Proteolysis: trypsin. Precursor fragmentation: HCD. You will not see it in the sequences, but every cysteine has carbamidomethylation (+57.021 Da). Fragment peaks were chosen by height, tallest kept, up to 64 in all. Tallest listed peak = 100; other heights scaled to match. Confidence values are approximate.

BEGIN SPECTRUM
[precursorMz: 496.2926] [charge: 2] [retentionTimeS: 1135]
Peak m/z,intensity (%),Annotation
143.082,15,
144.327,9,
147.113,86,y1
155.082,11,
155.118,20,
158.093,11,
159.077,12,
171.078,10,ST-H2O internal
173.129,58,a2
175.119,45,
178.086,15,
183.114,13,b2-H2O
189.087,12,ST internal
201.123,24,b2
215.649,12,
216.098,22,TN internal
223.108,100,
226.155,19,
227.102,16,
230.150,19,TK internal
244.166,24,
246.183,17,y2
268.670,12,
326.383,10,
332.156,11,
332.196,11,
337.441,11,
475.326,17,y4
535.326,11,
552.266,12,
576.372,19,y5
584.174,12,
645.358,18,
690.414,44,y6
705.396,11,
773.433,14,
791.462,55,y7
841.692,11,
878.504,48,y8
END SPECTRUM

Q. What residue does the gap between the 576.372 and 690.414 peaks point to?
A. Measured gap 114.042 versus residue mass 114.043: a match to asparagine (N).

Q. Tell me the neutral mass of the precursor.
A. A neutral mass of 990.571 Da follows from (m/z − 1.00728) × 2.

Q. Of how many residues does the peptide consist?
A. Length: 9 residues.

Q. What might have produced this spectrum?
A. LSTNTTKVK, probability 0.99

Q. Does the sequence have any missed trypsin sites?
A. 1 missed: after K7.

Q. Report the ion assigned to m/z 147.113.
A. Assignment for m/z 147.113: y1, i.e. the last residue (K), charge 1+.

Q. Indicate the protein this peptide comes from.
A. Glucose-6-phosphate isomerase (GPI, A0A9L0SXU9), residues 334 to 342 (other genes whose proteins hold it: 1).

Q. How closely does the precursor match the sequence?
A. Calculated m/z: 496.2928; error: -0.3 ppm.